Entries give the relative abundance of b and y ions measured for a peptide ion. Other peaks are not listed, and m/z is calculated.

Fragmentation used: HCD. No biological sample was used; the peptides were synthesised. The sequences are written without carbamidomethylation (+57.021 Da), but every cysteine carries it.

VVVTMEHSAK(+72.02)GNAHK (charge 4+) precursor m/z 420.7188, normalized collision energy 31
119.07 2 y(3)^3+
147.11 60 y(1)
199.14 70 b(2)
284.17 16 y(2)
298.21 3 b(3)
363.70 8 y(6)^2+
384.19 1 y(10)^3+
398.70 3 b(7)^2+
399.22 27 y(7)^2+
442.73 11 y(8)^2+
461.55 3 y(12)^3+
466.23 8 b(13)^3+
494.58 10 y(13)^3+
511.26 44 y(9)^2+
526.27 22 y(5)
575.78 24 y(10)^2+
606.31 1 b(11)^2+
641.30 100 y(11)^2+
691.83 90 y(12)^2+
726.39 21 y(6)
741.36 23 y(13)^2+
797.43 14 y(7)
884.46 24 y(8)
1021.52 3 y(9)
1150.56 1 y(10)

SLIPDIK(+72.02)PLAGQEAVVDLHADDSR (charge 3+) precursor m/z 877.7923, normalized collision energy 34
175.12 36 y(1)
201.12 91 b(2)
262.15 75 y(2)
314.21 30 b(3)
350.65 8 y(6)^2+
377.18 20 y(3)
407.20 13 y(7)^2+
411.26 16 b(4)
492.20 14 y(4)
526.29 93 b(5)
563.24 34 y(5)
639.37 7 b(6)
663.82 6 y(12)^2+
700.30 53 y(6)
756.36 13 y(14)^2+
791.88 22 y(15)^2+
813.38 51 y(7)
848.42 18 y(16)^2+
896.94 100 y(17)^2+
928.41 62 y(8)
997.00 14 y(18)^2+
1027.48 69 y(9)
1126.55 42 y(10)
1159.58 13 y(21)^2+
1185.61 10 b(22)^2+
1197.59 39 y(11)
1326.63 30 y(12)
1511.71 42 y(14)
1582.75 21 y(15)
1695.83 6 y(16)
1792.88 52 y(17)

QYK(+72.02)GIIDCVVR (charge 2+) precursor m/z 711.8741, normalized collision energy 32
175.12 100 y(1)
274.19 19 y(2)
292.13 17 b(2)
373.26 11 y(3)
388.22 2 b(6)^2+
492.25 24 b(3)
533.29 11 y(4)
662.35 24 b(5)
775.43 19 b(6)
874.48 2 y(7)
931.50 33 y(8)
1050.49 5 b(8)
1131.62 2 y(9)

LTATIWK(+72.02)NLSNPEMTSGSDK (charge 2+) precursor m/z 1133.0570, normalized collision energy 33
147.11 16 y(1)
215.14 20 b(2)
387.22 17 b(4)
493.23 34 y(5)
594.27 30 y(6)
633.29 16 y(12)^2+
725.31 28 y(7)
951.41 100 y(9)
1065.45 17 y(10)
1113.63 13 b(9)
1152.48 33 y(11)
1265.57 35 y(12)
1379.61 53 y(13)
1579.73 20 y(14)
1765.81 25 y(15)

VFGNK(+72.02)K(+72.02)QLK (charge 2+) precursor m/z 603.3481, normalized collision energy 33
147.11 15 y(1)
247.14 89 b(2)
260.20 10 y(2)
304.17 4 b(3)
388.26 8 y(3)
394.75 1 y(5)^2+
418.21 2 b(4)
451.77 2 y(6)^2+
473.75 2 b(7)^2+
480.28 2 y(7)^2+
553.81 17 y(8)^2+
588.37 18 y(4)
618.32 3 b(5)
788.49 17 y(5)
818.44 2 b(6)
902.53 13 y(6)
946.50 6 b(7)
959.55 100 y(7)
1106.62 16 y(8)

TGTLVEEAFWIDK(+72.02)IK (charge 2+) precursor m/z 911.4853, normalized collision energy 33
147.11 100 y(1)
159.08 4 b(2)
260.12 14 b(3)
260.20 5 y(2)
373.21 12 b(4)
460.31 40 y(3)
575.34 12 y(4)
688.42 7 y(5)

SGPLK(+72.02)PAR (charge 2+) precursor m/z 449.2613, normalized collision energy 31
145.06 9 b(2)
175.12 21 y(1)
242.11 17 b(3)
246.16 1 y(2)
272.17 4 y(4)^2+
328.71 5 y(5)^2+
343.21 68 y(3)
355.20 9 b(4)
377.23 100 y(6)^2+
405.75 17 y(7)^2+
543.32 54 y(4)
555.31 5 b(5)
652.37 1 b(6)
656.41 27 y(5)
723.40 1 b(7)
753.46 14 y(6)
810.48 2 y(7)

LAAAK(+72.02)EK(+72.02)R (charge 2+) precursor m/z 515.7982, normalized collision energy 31
175.12 22 y(1)
185.13 97 b(2)
256.17 34 b(3)
264.16 1 b(5)^2+
327.20 5 b(4)
352.70 19 y(4)^2+
375.24 20 y(2)
388.22 22 y(5)^2+
423.74 19 y(6)^2+
459.26 7 y(7)^2+
504.28 36 y(3)
527.32 1 b(5)
704.39 55 y(4)
775.43 54 y(5)
846.47 100 y(6)
856.48 1 b(7)
917.51 34 y(7)

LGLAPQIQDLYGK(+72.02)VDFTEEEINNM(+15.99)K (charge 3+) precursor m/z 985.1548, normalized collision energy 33
147.11 36 y(1)
171.11 27 b(2)
284.20 70 b(3)
294.15 35 y(2)
355.23 25 b(4)
408.19 54 y(3)
522.23 100 y(4)
580.35 32 b(6)
635.32 45 y(5)
693.43 29 b(7)
764.36 23 y(6)
893.40 56 y(7)
936.51 20 b(9)
1022.45 47 y(8)
1049.60 40 b(10)
1123.49 61 y(9)
1212.66 21 b(11)
1269.68 15 b(12)
1385.59 58 y(11)
1420.69 20 y(24)^2+
1469.80 21 b(13)
1484.66 26 y(12)
1683.90 21 b(15)

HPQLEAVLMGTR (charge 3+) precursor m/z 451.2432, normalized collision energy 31
175.12 40 y(1)
232.62 4 y(4)^2+
235.12 14 b(2)
276.17 36 y(2)
289.16 21 y(5)^2+
303.16 6 b(5)^2+
333.19 78 y(3)
338.67 4 b(6)^2+
363.18 7 b(3)
374.21 2 y(7)^2+
388.21 2 b(7)^2+
464.23 100 y(4)
476.26 7 b(4)
559.31 2 y(10)^2+
577.31 71 y(5)
605.30 22 b(5)
607.83 1 y(11)^2+
676.34 65 b(6)
747.42 13 y(7)
775.41 39 b(7)
888.49 17 b(8)

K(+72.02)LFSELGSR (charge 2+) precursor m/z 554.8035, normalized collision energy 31
175.12 17 y(1)
314.21 32 b(2)
319.17 9 y(3)
395.72 2 b(6)^2+
398.20 3 y(7)^2+
432.26 9 y(4)
461.28 10 b(3)
561.30 8 y(5)
648.33 36 y(6)
677.35 1 b(5)
790.43 5 b(6)
795.40 100 y(7)
908.48 17 y(8)
934.49 2 b(8)

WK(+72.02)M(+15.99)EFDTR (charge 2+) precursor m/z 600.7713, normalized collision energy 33
175.12 40 y(1)
276.17 100 y(2)
387.20 15 b(2)
391.19 9 y(3)
507.73 6 y(7)^2+
538.26 11 y(4)
667.30 19 y(5)
814.34 43 y(6)
1014.46 22 y(7)

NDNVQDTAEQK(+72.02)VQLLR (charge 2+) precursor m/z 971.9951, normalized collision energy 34
175.12 49 y(1)
230.08 100 b(2)
288.20 29 y(2)
344.12 78 b(3)
401.29 21 y(3)
443.19 35 b(4)
529.35 42 y(4)
571.25 2 b(5)
628.41 32 y(5)
828.53 23 y(6)
956.59 40 y(7)
1085.63 47 y(8)
1156.67 51 y(9)
1257.72 62 y(10)
1372.74 72 y(11)
1500.80 71 y(12)
1599.87 13 y(13)